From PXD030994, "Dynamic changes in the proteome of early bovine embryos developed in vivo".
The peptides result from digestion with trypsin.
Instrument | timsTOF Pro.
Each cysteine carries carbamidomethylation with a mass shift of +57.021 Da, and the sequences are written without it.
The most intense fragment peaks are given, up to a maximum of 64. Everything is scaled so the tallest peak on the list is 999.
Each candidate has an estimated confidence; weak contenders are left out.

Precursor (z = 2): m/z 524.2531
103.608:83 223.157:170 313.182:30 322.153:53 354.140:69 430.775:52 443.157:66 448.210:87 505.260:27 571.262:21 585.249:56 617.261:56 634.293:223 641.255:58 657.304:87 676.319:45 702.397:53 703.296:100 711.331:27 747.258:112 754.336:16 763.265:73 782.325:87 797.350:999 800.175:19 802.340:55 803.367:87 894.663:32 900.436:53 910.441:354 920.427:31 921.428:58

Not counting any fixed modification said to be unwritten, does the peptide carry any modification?
No modifications to list.

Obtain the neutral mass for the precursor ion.
From (m/z − 1.00728) × 2 we get 1046.492 Da.

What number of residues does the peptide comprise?
A total of 8 residues.

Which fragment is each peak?
448.210 [y4] | 634.293 [y5 +W] | 797.350 [y6 +Y] | 910.441 [y7 +I] | 802.340 [b6] | 617.261 [y5-NH3] | 223.157 [a2]

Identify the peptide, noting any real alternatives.
HIYWSDAR - secure, 99%

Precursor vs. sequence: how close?
The deviation from the calculated m/z of 524.2540 is -1.7 ppm.